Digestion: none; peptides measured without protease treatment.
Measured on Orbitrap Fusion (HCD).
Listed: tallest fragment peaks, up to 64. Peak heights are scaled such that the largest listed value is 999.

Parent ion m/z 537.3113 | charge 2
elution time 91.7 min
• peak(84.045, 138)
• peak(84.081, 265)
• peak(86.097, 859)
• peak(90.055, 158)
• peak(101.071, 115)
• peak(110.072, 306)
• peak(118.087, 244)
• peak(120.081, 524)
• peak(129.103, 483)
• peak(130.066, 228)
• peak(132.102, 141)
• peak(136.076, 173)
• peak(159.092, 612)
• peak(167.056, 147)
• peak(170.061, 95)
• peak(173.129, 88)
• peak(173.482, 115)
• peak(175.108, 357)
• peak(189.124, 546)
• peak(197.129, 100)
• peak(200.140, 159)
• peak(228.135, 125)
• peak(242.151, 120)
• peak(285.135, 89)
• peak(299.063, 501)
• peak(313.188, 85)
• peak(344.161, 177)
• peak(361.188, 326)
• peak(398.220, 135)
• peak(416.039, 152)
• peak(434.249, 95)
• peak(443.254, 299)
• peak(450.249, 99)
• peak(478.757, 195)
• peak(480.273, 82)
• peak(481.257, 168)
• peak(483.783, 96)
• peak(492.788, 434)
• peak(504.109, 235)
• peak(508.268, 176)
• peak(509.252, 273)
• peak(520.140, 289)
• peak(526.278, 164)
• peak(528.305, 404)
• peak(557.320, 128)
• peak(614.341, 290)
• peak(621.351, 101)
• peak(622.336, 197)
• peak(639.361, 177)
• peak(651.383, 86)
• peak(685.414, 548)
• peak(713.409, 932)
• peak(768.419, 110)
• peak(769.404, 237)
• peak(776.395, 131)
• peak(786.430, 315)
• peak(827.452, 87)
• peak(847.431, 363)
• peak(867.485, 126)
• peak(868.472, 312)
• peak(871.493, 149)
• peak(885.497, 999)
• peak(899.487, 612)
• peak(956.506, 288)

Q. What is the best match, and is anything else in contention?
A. QLFHIFVVA
Posterior probability: 99%
Other possibilities: -

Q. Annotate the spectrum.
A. Q-NH3 immonium 84.045, L/I immonium 86.097, y1 90.055, a1 101.071, H immonium 110.072, F immonium 120.081, y2 189.124, b2 242.151, int FH 285.135, int LFH 398.220, b7-H2O^2+ 434.249, b7^2+ 443.254, b8-H2O^2+ 483.783, b8^2+ 492.788, b4-H2O 508.268, b4-NH3 509.252, b4 526.278, prec-H2O^2+ 528.305, b5-H2O 621.351, b5-NH3 622.336, b5 639.361, b6-H2O 768.419, b6-NH3 769.404, b6 786.430, b7-H2O 867.485, b7-NH3 868.472, b7 885.497
Likely interfering peptide: RTWLGVWGV, charge 2, m/z 537.30; its peaks: y1 118.087, y2 175.108, y3 361.188, b4 557.320, b5 614.341, b6 713.409, b7 899.487, b8 956.506